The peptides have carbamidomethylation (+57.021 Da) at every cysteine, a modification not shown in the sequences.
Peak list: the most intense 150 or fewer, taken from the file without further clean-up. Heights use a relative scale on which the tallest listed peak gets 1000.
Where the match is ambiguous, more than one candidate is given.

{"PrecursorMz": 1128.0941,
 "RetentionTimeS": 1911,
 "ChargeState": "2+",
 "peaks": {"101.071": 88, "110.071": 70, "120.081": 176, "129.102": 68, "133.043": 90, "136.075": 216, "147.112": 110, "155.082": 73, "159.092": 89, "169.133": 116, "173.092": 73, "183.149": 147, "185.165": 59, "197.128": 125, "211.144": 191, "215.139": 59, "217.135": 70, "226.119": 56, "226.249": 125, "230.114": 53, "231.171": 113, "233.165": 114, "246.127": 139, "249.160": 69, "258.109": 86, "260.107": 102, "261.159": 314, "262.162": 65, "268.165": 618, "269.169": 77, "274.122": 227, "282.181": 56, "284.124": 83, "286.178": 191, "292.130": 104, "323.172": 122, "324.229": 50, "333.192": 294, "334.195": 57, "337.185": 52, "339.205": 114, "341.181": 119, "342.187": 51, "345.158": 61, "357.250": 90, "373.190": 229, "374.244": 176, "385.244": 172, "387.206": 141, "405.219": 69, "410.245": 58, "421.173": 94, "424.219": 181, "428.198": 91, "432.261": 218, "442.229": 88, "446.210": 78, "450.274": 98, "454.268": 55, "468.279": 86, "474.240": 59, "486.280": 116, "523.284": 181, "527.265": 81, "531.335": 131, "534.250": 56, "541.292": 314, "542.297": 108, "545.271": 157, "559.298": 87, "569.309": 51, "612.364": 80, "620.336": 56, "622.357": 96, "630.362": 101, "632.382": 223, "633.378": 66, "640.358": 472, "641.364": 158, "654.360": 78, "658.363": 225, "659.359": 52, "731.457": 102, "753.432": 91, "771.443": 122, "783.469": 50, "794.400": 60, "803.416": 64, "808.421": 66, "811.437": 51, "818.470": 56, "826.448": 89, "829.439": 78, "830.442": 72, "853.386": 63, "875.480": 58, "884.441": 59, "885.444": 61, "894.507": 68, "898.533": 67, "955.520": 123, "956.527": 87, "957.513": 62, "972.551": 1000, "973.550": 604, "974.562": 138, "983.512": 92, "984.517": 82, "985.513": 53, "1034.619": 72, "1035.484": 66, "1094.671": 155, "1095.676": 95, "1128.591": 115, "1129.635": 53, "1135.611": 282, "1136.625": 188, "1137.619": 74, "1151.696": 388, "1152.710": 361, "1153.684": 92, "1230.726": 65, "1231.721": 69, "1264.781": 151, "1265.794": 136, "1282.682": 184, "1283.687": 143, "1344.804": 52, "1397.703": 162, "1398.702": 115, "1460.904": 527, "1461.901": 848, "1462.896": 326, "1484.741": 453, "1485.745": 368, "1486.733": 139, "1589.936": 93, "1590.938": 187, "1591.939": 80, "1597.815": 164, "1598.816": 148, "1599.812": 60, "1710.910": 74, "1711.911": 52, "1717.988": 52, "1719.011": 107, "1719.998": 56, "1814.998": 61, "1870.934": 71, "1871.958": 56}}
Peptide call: ATLVCLISDFYPGSVTVVWK [0.99]
PTMs: only the fixed ones
Error: +1.3 ppm
Cleavages seen: 16 of 19
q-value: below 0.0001
Order not shown by the fragments: A1-T2, P12-G13, S14-V15
Interpreted peaks: Imm-F = 120.081; y1-H2O+ = 129.102; Imm-C(cam) = 133.043; Imm-Y = 136.075; y1+ = 147.112; b2-H2O+ = 155.082; Imm-W = 159.092; b2+ = 173.092; internal TL-H2O = 197.128; internal TL = 215.139; internal CL-CO = 246.127; internal VC = 260.107; b3-H2O+ = 268.165; b3-H2O+ isotope = 269.169; internal CL = 274.122; b3+ = 286.178; y2+ = 333.192; y2+ isotope = 334.195; internal PGSV = 341.181; internal PGSV isotope = 342.187; a4+ = 357.250; internal LVC = 373.190; b4+ = 385.244; internal CLI = 387.206; y3+ = 432.261; internal PGSVT = 442.229; internal TLVC = 474.240; b5-H2O+ = 527.265; y4+ = 531.335; b5+ = 545.271; y10-H2O++ = 559.298; a6+ = 630.362; y5+ = 632.382; b6-H2O+ = 640.358; b6-H2O+ isotope = 641.364; b6+ = 658.363; b7-H2O+ = 753.432; b7+ = 771.443; y7+ = 818.470; y9-NH3+ = 955.520; y9-NH3+ isotope = 956.527; y9+ = 972.551; y9+ isotope = 973.550; y9+ 2nd isotope = 974.562; y10+ = 1135.611; y11+ = 1282.682; y11+ isotope = 1283.687; y12+ = 1397.703; y12+ isotope = 1398.702; y13+ = 1484.741; y13+ isotope = 1485.745; y14+ = 1597.815; y14+ isotope = 1598.816; y14+ 2nd isotope = 1599.812; y15+ = 1710.910; y15+ isotope = 1711.911; y16+ = 1870.934

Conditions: For digestion, trypsin was used. The spectra were recorded on Orbitrap Exploris 480.